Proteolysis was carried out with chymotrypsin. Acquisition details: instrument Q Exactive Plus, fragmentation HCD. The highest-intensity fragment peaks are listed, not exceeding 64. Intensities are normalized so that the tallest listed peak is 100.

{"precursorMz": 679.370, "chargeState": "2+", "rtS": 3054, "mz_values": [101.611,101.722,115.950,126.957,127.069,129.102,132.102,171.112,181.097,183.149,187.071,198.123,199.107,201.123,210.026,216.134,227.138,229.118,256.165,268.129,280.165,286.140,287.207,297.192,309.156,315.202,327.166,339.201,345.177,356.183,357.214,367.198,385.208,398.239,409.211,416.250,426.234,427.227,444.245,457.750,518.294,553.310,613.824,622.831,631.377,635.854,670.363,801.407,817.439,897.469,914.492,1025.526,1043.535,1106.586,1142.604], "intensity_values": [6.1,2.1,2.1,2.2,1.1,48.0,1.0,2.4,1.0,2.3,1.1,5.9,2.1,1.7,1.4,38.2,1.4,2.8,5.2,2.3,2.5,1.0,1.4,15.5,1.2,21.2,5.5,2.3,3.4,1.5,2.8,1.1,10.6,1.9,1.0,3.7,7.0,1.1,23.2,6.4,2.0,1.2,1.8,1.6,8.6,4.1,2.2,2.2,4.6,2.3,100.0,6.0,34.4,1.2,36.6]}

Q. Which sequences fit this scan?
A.
1. SKVEPGELRETL: 0.99

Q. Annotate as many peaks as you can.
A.
| m/z | ion |
|---|---|
| 132.10 | y1 |
| 518.29 | y4 |
| 631.38 | y5 |
| 817.44 | y7 |
| 914.49 | y8 |
| 457.75 | y8(2+) |
| 1043.54 | y9 |
| 1142.60 | y10 |
| 635.85 | y11(2+) |
| 216.13 | b2 |
| 315.20 | b3 |
| 444.25 | b4 |
| 613.82 | b11(2+) |
| 897.47 | y8-NH3 |
| 1025.53 | y9-H2O |
| 198.12 | b2-H2O |
| 199.11 | b2-NH3 |
| 297.19 | b3-H2O |
| 426.23 | b4-H2O |
| 287.21 | a3 |
| 416.25 | a4 |
| 670.36 | prec-H2O(2+) |
| 187.07 | int. GE |
| 201.12 | int. VE-CO |
| 229.12 | int. VE |
| 339.20 | int. KVE-H2O |
| 357.21 | int. KVE |
| 553.31 | int. PGELR |